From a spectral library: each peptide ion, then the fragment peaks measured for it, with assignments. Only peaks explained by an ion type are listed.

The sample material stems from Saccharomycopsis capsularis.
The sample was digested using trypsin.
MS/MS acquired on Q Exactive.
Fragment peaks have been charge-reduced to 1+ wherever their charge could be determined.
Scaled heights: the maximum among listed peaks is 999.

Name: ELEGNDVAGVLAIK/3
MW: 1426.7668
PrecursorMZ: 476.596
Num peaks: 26
102.055 352 a1
129.102 383 y1-H2O
130.086 207 y1-NH3
147.112 431 y1
215.138 366 a2
225.122 401 b2-H2O
228.133 202 internal VAG
242.185 67 y2-H2O
243.133 132 b2
260.197 227 y2
270.179 352 internal GVL
283.102 290 internal EGN-H2O
287.097 242 internal GND
301.113 103 internal EGN
313.221 113 y3-H2O
331.232 243 y3
341.217 450 internal AGVL
354.163 142 b3-H2O
372.173 72 b3
416.138 284 internal EGND
444.314 346 y4
525.227 52 b5-H2O
600.402 568 y6
640.250 282 b6-H2O
658.268 268 b6
671.440 999 y7
ID confidence: very high

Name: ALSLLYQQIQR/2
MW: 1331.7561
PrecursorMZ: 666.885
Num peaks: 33
101.071 64 immonium Q
136.075 271 immonium Y
157.133 519 a2
173.128 241 internal LS-CO
175.119 222 y1
183.111 33 internal LS-H2O
185.128 377 b2
199.180 47 internal LL-CO
201.123 260 internal LS
227.174 35 internal LL
242.148 26 internal QI
254.149 404 b3-H2O
257.123 36 internal QQ
272.160 292 b3
286.150 42 y2-NH3
292.127 39 internal YQ
296.197 68 internal LSL-H2O
303.176 127 y2
314.206 111 internal LSL
357.248 42 a4
367.232 225 b4-H2O
385.243 119 b4
416.257 67 y3
420.184 41 internal YQQ
498.325 28 b5
544.319 169 y4
655.351 48 y5-NH3
672.376 344 y5
818.419 30 y6-NH3
835.438 999 y6
948.522 552 y7
1061.597 82 y8
1148.637 235 y9
ID confidence: very high

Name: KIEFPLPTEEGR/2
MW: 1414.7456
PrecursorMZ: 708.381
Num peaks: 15
101.107 89 a1
102.055 72 immonium E
120.081 321 immonium F
175.118 227 y1
232.139 179 y2
242.186 145 b2
353.218 170 b3-H2O
371.228 93 b3
457.187 72 internal PTEE
688.319 171 y6
881.425 97 y8-NH3
898.457 999 y8
1045.516 290 y9
1156.547 101 y10-H2O
1174.554 390 y10
ID confidence: very high

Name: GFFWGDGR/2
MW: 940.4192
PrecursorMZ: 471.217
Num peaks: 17
112.087 16 immonium R-NH3
120.081 999 immonium F
158.093 39 y1-NH3
159.092 165 immonium W
175.119 51 y1
177.102 329 a2
187.087 35 b2-H2O
205.097 84 b2
215.114 26 y2-NH3
232.140 437 y2
334.154 29 b3-H2O
347.166 17 y3
387.162 12 y4-NH3
404.189 242 y4
573.239 53 y5-NH3
590.267 302 y5
737.334 143 y6
ID confidence: very high

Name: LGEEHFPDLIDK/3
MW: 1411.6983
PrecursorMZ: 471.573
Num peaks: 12
110.071 799 immonium H
120.081 999 immonium F
129.102 561 y1-H2O
130.086 457 y1-NH3
143.117 185 a2
147.112 549 y1
262.139 949 y2
488.301 189 y4
650.307 209 y11 2+
700.386 530 y6
847.448 205 y7
925.408 206 b8
ID confidence: very high